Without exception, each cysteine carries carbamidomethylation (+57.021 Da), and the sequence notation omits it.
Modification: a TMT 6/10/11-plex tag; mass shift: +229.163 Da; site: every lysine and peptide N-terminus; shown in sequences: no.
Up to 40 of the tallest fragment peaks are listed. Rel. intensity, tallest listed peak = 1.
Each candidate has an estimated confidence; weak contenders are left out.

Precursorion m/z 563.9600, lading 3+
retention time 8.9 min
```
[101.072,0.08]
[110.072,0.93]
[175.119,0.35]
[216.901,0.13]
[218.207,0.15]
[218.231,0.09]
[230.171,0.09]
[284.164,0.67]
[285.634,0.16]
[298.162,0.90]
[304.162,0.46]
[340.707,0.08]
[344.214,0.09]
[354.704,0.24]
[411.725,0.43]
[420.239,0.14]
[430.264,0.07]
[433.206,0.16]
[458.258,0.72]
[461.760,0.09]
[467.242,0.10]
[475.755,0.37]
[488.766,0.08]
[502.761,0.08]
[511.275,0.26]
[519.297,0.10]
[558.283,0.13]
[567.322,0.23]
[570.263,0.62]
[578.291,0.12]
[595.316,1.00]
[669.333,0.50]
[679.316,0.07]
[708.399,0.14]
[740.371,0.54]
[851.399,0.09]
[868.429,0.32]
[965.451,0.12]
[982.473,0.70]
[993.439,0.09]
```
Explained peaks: y1 175.119; y2 304.162; y3 433.206; y4 570.263; y4 2+ 285.634; y5 669.333; y6 740.371; y7 868.429; y8 982.473; b1 344.214; b2 458.258; b3 595.316; b3 2+ 298.162; b4 708.399; b4 2+ 354.704; b5 2+ 411.725; b6 2+ 475.755; b7 2+ 511.275; y7-NH3 851.399; y8-NH3 965.451; b3-NH3 578.291; b6-NH3 2+ 467.242; b7-NH3 2+ 502.761; a2 430.264; a3 567.322; parent-NH3 3+ 558.283; immonium Q 101.072; immonium H 110.072; whole tag 230.171
Putative peptide: NNHLNQAVHEER
Certainty: secure
Modified residues: only the fixed ones | Elemental formula: C67[13C]4H113N24[15N]O23 | Monoisotopic mass: 1688.8546 Da | Mass error: +2.1 ppm | Intensity explained: 85% | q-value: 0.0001 | Source protein: RalA-binding protein 1 (Ralbp1, Q62796)

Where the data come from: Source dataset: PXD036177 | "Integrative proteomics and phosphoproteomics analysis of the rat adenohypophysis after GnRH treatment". The biological source of the sample is Rattus norvegicus. Conditions of this sample: material: adenohypophysis; multiplexed conditions: negative control and GnRH (gonadorelin) treated. enzyme=trypsin. Acquisition details: instrument Q Exactive HF, fragmentation HCD.